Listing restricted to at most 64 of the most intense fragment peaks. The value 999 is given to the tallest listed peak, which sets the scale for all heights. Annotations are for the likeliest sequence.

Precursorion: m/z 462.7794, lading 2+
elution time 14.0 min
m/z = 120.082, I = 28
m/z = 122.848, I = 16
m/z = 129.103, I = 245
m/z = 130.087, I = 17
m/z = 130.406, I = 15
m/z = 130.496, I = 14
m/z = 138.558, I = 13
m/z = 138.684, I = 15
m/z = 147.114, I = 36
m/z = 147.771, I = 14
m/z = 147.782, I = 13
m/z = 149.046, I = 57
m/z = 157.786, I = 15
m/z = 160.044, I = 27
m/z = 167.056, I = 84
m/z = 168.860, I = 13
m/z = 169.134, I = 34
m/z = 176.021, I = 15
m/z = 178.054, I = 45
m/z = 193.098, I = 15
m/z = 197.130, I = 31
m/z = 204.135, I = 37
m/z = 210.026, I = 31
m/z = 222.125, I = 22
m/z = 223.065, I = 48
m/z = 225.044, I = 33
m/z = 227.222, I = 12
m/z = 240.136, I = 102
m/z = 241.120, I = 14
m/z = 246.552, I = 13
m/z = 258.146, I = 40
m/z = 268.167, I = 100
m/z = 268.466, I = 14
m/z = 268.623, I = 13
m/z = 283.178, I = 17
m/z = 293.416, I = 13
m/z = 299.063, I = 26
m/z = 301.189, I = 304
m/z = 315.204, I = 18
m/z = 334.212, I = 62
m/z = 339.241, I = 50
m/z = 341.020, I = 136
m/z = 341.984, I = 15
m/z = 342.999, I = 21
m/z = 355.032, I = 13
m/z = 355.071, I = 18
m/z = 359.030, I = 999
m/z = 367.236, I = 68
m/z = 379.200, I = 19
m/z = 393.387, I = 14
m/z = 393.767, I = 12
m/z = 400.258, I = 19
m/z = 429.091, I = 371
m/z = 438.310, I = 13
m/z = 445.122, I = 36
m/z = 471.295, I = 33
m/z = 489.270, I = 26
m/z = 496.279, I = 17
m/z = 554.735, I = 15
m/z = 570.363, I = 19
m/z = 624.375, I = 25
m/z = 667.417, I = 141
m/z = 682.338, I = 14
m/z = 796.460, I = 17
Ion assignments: 147.11 y1 +K | 204.14 y2 +G | 301.19 y3 +P | 400.26 y4 +V | 471.30 y5 +A | 570.36 y6 +V | 667.42 y7 +P | 334.21 y7 2+ | 796.46 y8 +E | 258.15 b2 +KE | 624.38 b6 | 129.10 y1-H2O | 130.09 y1-NH3 | 283.18 y3-H2O | 240.14 b2-H2O | 241.12 b2-NH3 | 268.17 PVA internal | 367.24 PVAV internal
Match: KEPVAVPGK
Estimated confidence: 99%
Modifications: none
Molecular formula: C42H73N11O12
Bond coverage: 8 of 8
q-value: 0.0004
Source protein: Signal recognition particle receptor FtsY (ftsY, Q1PUX2)
Residues: 117-125
Organism: Kuenenia stuttgartiensis
Neutral mass: 923.544 Da

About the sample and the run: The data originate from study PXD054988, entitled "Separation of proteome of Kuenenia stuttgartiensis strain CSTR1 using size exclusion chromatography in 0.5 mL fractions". Source species: Candidatus Kuenenia stuttgartensis. Experimental condition: run type: fraction series; strain: CSTR1; material: cell extract; extract: size exclusion fraction F4 (0.5 mL); fraction: F4. The protease here was trypsin. The instrument was Orbitrap Fusion, and the fragmentation method was HCD.